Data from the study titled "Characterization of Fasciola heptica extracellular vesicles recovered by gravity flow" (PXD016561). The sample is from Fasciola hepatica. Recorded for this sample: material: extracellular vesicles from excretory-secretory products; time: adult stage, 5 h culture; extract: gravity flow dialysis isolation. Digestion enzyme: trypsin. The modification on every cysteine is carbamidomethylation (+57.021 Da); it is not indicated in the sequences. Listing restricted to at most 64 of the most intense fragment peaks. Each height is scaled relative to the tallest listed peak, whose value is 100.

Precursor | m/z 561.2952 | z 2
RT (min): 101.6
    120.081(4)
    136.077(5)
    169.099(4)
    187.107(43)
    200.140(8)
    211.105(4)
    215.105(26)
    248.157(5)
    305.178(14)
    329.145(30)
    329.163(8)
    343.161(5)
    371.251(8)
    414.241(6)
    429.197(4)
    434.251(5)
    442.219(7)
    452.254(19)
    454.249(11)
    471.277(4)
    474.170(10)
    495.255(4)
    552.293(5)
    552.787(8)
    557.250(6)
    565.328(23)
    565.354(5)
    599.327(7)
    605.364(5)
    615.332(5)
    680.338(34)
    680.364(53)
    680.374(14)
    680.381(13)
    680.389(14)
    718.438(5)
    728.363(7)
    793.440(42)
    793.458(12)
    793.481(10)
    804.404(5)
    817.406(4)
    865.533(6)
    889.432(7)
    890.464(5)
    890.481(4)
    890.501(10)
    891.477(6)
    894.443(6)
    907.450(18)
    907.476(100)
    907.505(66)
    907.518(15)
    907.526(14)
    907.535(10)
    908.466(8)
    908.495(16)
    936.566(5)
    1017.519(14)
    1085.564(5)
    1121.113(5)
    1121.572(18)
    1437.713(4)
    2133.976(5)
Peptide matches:
  DVNIDIFGTK	near certain
Modified residues: none | Theoretical neutral mass: 1120.5764 Da | Matched intensity: 50% | Backbone bonds with an ion: 7 of 9 | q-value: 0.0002 | Observed mass: 1120.576 Da
Fragment assignments:
y8	907.476
y6	680.364
a2	187.107
y7	793.440
b3	329.145
b2	215.105
y5	565.328
y4	452.254
parent	1121.572
y3	305.178
y8 2+	454.249
parent-NH3 2+	552.787
b4	442.219
b5	557.250
NID internal	343.161
parent-H2O 2+	552.293
y8-NH3	890.464
y2	248.157
imm(F)	120.081
b7	817.406